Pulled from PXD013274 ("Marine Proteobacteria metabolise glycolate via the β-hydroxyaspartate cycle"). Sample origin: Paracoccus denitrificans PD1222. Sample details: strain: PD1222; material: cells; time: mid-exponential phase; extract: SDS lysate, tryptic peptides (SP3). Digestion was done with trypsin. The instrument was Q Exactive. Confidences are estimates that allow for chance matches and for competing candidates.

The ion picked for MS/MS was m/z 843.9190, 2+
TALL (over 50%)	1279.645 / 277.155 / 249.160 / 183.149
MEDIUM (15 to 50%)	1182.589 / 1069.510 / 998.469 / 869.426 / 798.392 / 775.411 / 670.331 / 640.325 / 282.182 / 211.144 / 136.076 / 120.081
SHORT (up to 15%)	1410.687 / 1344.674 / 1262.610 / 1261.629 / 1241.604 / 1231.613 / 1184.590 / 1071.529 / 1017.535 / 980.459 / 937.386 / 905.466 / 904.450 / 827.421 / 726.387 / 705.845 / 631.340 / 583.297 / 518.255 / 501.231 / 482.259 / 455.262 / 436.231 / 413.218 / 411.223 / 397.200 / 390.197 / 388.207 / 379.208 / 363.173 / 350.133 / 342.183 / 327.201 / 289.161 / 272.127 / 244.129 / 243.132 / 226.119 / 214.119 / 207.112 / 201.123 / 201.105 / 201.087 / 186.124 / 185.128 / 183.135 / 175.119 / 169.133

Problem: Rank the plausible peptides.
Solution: IYMPLAEAQSFFNR (confident, 99%)

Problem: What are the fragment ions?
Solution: 1279.645 -> y11, 249.160 -> a2, 277.155 -> b2, 183.149 -> internal-PL-CO, 1069.510 -> y9, 136.076 -> immonium Y, 998.469 -> y8, 211.144 -> internal-PL, 869.426 -> y7, 640.325 -> y11++, 670.331 -> y5, 282.182 -> internal-PLA, 1182.589 -> y10, 798.392 -> y6, 120.081 -> immonium F, 175.119 -> y1, 1410.687 -> y12, 411.223 -> internal-PLAE, 342.183 -> internal-MPL, 482.259 -> internal-PLAEA, 583.297 -> y4, 436.231 -> y3, 1262.610 -> y11-NH3, 289.161 -> y2, 185.128 -> internal-LA, 705.845 -> y12++, 980.459 -> y8-H2O, 201.087 -> internal-AE, 1261.629 -> y11-H2O

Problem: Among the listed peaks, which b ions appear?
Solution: b2.

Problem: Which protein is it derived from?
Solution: Lipoprotein releasing system, transmembrane protein, LolC/E family (Pden_1840, A1B343), residues 223 to 236.

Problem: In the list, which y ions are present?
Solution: y1, y2, y3, y4, y5, y6, y7, y8, y9, y10, y11 and y12.

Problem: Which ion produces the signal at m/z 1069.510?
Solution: The signal at m/z 1069.510 corresponds to y9, namely the last 9 residues (AEAQSFFNR), charge 1+.